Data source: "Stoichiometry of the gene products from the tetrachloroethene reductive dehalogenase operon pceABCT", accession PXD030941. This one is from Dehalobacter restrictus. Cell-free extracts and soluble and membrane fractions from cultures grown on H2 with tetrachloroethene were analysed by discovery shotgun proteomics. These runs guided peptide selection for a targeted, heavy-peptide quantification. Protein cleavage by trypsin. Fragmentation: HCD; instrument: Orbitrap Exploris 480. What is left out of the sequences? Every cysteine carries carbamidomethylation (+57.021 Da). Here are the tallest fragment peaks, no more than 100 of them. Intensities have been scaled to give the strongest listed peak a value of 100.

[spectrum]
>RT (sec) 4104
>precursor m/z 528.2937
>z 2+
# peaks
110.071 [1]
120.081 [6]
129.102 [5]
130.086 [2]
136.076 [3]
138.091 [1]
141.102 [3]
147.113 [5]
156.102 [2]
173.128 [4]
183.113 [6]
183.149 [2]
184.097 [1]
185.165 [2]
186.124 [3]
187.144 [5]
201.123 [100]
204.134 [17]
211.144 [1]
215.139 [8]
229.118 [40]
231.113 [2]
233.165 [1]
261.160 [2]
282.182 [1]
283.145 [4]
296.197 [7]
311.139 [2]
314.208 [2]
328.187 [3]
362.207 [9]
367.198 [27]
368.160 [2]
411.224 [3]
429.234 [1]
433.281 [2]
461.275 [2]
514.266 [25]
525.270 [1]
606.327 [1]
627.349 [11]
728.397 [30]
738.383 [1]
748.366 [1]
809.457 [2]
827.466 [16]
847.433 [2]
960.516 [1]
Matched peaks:
ion	m/z
imm F	120.081
y1-H2O	129.102
y1-NH3	130.086
imm Y	136.076
y1	147.113
y2-H2O	186.124
internal TI-CO	187.144
a2	201.123
y2	204.134
internal TI	215.139
b2	229.118
internal IF-CO	233.165
internal IF	261.160
internal FY-CO	283.145
internal LVT-H2O	296.197
internal FY	311.139
internal LVT	314.208
b3	328.187
internal TIF	362.207
y3	367.198
internal FYG	368.160
b4-H2O	411.224
b4	429.234
internal VTIF	461.275
y4	514.266
internal TIFY	525.270
y5	627.349
y6	728.397
y7-H2O	809.457
y7	827.466
Proposed peptide: DLVTIFYGK (0.99)
PTMs: none | Molecular formula: C51H78N10O14 | Monoisotopic mass: 1054.5699 Da | Mass error: +2.8 ppm | Bonds covered: 7 of 8 | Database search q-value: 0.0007